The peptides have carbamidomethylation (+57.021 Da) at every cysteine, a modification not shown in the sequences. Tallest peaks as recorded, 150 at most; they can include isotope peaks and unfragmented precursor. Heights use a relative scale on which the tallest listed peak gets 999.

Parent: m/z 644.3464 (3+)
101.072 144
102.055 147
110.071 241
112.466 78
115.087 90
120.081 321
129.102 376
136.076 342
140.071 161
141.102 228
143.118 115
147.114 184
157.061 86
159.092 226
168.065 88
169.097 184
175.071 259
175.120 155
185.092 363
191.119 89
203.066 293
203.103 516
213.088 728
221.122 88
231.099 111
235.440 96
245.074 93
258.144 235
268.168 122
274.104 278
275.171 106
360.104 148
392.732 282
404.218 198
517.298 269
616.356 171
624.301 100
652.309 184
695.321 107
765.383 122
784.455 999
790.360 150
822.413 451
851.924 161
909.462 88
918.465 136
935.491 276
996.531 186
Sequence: SDALQHIGLPDPAVLEQK, probability 99%
Mods: none
Molecular formula: C85H139N23O28
Theoretical neutral mass: 1930.0160 Da
Share of listed intensity explained: 68%
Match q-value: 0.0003
Fragment annotation: 147.114 (y1), 275.171 (y2), 404.218 (y3), 517.298 (y4), 616.356 (y5), 784.455 (y7), 392.732 (y7 2+), 996.531 (y9), 203.066 (b2), 274.104 (b3), 652.309 (b6), 765.383 (b7), 822.413 (b8), 935.491 (b9), 129.102 (y1-H2O), 258.144 (y2-NH3), 918.465 (b9-NH3), 175.071 (a2), 141.102 (internal-PA-CO), 169.097 (internal-PA), 185.092 (internal-PD-CO), 213.088 (internal-PD), 268.168 (internal-GLP), 101.072 (Imm-Q), 102.055 (Imm-E), 110.071 (Imm-H)

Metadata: The peptides come from proteins digested with trypsin. MS instrument: Orbitrap Fusion. Multiply charged fragments may be listed at their singly charged m/z, since the data were charge-deconvoluted.